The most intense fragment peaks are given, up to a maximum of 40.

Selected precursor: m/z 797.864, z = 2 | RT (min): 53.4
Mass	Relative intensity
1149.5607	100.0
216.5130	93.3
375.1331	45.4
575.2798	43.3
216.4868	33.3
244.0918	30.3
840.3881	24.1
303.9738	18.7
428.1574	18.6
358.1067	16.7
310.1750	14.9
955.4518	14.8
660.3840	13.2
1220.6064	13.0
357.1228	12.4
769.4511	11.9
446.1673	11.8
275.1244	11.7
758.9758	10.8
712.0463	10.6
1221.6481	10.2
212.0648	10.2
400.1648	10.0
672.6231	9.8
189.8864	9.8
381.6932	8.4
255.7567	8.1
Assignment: QDMAPPGGYGPVDYK (very likely)
Modified residues: none; Chemical formula: C71H103N17O23S; Theoretical neutral mass: 1593.7133 Da; Matched intensity: 52%; Backbone bonds with an ion: 5 of 14; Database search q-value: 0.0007; Protein match: NADH dehydrogenase [ubiquinone] 1 alpha subcomplex subunit 13 (ndufa13, Q6PC49); Residues: 8-22; Neutral mass: 1593.713 Da
Peak annotations: 310.1750 [y2 +YK]; 955.4518 [y9]; 1149.5607 [y11 +PP]; 575.2798 [y11++]; 1220.6064 [y12 +A]; 244.0918 [b2 +QD]; 375.1331 [b3 +M]; 446.1673 [b4 +A]; 357.1228 [b3-H2O]; 358.1067 [b3-NH3]; 428.1574 [b4-H2O]

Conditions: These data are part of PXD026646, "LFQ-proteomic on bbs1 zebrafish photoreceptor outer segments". Organism: Danio rerio. Conditions of this sample: material: photoreceptor outer segments (retina); genotype: wild type sibling; time: adult, 5 months; extract: sucrose gradient enriched outer segments. Proteolytic enzyme: trypsin. The peptide ions were fragmented by HCD; the mass spectrometer was Q Exactive HF.